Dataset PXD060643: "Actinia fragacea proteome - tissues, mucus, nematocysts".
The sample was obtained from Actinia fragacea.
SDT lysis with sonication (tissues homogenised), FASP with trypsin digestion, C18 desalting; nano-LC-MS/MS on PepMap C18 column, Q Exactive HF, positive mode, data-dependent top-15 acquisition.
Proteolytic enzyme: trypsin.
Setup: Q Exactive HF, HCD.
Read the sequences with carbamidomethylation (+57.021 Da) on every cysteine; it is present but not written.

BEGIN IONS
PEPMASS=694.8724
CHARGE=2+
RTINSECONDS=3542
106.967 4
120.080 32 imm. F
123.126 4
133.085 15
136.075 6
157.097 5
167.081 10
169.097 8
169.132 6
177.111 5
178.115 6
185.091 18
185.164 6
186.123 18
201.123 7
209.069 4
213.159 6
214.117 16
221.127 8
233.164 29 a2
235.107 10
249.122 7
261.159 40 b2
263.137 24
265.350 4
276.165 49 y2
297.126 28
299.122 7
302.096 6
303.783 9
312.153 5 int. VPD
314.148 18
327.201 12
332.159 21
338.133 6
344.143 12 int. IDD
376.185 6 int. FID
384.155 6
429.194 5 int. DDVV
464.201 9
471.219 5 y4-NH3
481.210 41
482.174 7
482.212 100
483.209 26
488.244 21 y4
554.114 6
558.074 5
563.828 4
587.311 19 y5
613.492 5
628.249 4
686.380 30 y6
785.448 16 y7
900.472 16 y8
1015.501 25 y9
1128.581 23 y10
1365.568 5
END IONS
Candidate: IFIDDVVVPDTR - 0.99
PTMs: none
Calculated monoisotopic mass: 1387.7347 Da
Explained intensity: 39%
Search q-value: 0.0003
Source protein: Titin-like (LOC116304391, A0A6P8ISM0)
Observed mass: 1387.730 Da
Residues the ladder does not order: I1-F2, P9-D10, T11-R12